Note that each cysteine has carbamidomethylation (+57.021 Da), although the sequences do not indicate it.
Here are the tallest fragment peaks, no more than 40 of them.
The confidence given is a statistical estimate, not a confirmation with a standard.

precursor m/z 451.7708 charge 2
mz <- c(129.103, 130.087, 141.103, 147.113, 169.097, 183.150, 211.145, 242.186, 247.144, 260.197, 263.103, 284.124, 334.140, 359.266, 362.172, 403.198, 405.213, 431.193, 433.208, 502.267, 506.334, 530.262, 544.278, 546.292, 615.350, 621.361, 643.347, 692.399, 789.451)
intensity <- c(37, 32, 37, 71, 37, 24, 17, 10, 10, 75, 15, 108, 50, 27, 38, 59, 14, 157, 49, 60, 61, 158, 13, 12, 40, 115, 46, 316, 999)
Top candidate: IPADFVLK (99%)
Mods: none; Elemental formula: C44H71N9O11; Matched intensity: 95%; Bonds covered: 7 of 7; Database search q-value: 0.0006; Source protein: L-dopachrome isomerase (LOC113494362, A0A7E5VJU8); Species: Trichoplusia ni; Measured neutral mass: 901.527 Da
What each peak is:
  789.451 y7
  692.399 y6
  530.262 internal PADFV
  431.193 internal PADF
  621.361 y5
  284.124 internal PAD
  260.197 y2
  147.113 y1
  506.334 y4
  334.140 internal ADF
  433.208 internal ADFV
  643.347 b6
  615.350 a6
  362.172 internal DFV
  129.103 y1-18
  141.103 internal PA-28
  169.097 internal PA
  130.087 y1-17
  359.266 y3
  183.150 a2
  211.145 b2
  263.103 internal DF
  544.278 b5
  242.186 y2-18
  247.144 internal FV

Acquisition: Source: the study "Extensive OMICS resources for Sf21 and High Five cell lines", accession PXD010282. The study covers Spodoptera frugiperda and Trichoplusia ni. Recorded for this sample: strain: High Five; material: cells; extract: tryptic peptides, high pH reversed-phase prefractionated; method: MaxQuant Andromeda peak list, HCD FTMS. enzyme=trypsin. Multiply charged fragments may be listed at their singly charged m/z, since the data were charge-deconvoluted.